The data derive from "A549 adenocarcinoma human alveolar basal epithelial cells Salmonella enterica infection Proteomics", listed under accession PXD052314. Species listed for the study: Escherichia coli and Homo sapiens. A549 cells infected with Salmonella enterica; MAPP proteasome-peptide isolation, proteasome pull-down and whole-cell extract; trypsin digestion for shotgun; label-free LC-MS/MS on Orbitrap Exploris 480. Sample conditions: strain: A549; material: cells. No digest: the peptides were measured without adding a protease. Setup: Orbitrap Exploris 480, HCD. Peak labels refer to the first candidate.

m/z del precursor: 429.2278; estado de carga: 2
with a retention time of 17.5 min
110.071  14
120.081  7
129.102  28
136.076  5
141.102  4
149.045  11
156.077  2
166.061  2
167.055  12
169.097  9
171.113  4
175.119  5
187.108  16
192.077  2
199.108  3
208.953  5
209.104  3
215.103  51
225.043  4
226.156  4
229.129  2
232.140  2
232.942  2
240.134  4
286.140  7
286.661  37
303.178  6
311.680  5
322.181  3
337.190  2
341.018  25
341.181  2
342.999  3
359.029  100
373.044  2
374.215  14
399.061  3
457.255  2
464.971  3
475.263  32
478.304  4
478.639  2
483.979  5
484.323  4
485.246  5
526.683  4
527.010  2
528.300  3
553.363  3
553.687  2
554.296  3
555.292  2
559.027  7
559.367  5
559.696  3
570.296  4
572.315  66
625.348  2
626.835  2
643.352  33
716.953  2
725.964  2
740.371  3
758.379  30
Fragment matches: 141.10 is internal AP-CO; 169.10 is internal AP; 171.11 is internal PT-CO; 175.12 is y1; 187.11 is a2; 199.11 is internal PT; 215.10 is b2; 229.13 is y5-H2O²⁺; 232.14 is y2; 286.14 is b3; 286.66 is y6²⁺; 303.18 is y3; 322.18 is y7²⁺; 341.18 is internal APTA; 374.22 is y4; 457.26 is y5-H2O; 475.26 is y5; 555.29 is y6-NH3; 572.32 is y6; 643.35 is y7; 740.37 is y8-H2O; 758.38 is y8
Top candidate: VDAPTAAGR - 99%
PTMs: none | Formula: C35H60N12O13 | Calculated mass: 856.4403 Da | Precursor mass error: +0.9 ppm | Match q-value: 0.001 | Measured neutral mass: 856.441 Da | Stretches of unproven order: none